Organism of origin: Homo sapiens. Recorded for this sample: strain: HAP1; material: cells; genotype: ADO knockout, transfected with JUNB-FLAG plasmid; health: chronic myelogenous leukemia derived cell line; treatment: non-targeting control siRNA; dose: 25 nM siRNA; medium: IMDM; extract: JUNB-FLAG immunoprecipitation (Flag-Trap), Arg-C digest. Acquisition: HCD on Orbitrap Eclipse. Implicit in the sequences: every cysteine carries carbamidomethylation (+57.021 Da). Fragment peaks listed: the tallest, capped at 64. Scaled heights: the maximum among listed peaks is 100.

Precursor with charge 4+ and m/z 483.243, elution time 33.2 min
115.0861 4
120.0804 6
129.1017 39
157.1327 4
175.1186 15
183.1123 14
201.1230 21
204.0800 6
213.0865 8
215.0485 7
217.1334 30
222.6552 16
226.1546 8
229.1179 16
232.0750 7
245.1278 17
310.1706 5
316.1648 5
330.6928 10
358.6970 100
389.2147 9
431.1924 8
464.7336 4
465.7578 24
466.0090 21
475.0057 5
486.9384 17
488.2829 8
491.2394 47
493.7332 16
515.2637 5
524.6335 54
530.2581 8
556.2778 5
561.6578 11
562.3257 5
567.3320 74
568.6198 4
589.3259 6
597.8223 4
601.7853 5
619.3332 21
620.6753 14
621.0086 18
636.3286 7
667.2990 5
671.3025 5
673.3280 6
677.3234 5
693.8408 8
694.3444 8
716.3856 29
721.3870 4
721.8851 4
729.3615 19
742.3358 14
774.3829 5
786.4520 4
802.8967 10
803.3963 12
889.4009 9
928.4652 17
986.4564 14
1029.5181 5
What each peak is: 175.1186 y1 +R, 491.2394 y4 +MNA, 619.3332 y5 +K, 310.1706 y5²⁺, 716.3856 y6 +P, 358.6970 y6²⁺, 928.4652 y8 +PD, 464.7336 y8²⁺, 1029.5181 y9 +T, 515.2637 y9²⁺, 636.3286 y12²⁺ +GGK, 693.8408 y13²⁺ +D, 729.3615 y14²⁺ +A, 802.8967 y15²⁺ +F, 229.1179 b2 +LD, 201.1230 a2, 316.1648 int. PFA, 431.1924 int. DPFA, 120.0804 Imm-F, 694.3444 y13²⁺ isotope, 803.3963 y15²⁺ isotope
Call: LDPFADGGKTPDPKMNAR
Probability: 0.99
Close rivals: none
Modifications: none; Elemental formula: C83H132N24O27S; Calculated mass: 1928.9414 Da; Matched intensity: 40%; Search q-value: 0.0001; Source protein: Splicing factor 3B subunit 1 (SF3B1, O75533); Protein positions: 133-150; Organism: Homo sapiens; Neutral mass: 1928.943 Da; Residues the ladder does not order: L1-D2, G7-K9, P11-D12, M15-A17